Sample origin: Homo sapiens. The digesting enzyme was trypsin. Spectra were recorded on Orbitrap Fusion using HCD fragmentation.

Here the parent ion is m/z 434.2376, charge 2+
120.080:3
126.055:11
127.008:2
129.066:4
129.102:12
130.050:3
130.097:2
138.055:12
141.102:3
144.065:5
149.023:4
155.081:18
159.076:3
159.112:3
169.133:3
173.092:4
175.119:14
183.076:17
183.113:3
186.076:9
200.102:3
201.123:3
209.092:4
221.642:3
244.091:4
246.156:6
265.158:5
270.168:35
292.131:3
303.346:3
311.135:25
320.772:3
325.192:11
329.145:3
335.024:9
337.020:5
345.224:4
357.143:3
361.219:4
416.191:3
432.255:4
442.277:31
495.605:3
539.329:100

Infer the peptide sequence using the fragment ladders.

The precursor has m/z 434.2376 and charge 2+, which gives a neutral mass of 866.461 Da.

y ions, from the C-terminus, starting at water plus a proton (19.018):
y1 175.119: +156.101 = R
y2 246.156: +71.037 = A
y3 345.224: +99.068 = V
y4 442.277: +97.053 = P
y5 539.329: +97.052 = P
Final y -> MH+: 328.14 = residues not identified by this step

These steps get as far as [328.14]PPVAR, leaving the gaps open.

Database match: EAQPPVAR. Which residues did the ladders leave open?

Gap 328.14 -> EAQ (328.138)
Its calculated mass is 866.461 Da, and the precursor gives 866.461.

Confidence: 0.99
Identified fragments:
ion	m/z
a2	173.092
y1	175.119
b2-H2O	183.076
AQ internal	200.102
y4++	221.642
y2	246.156
y5++	270.168
b3-H2O	311.135
b3	329.145
y3	345.224
y4	442.277
y5	539.329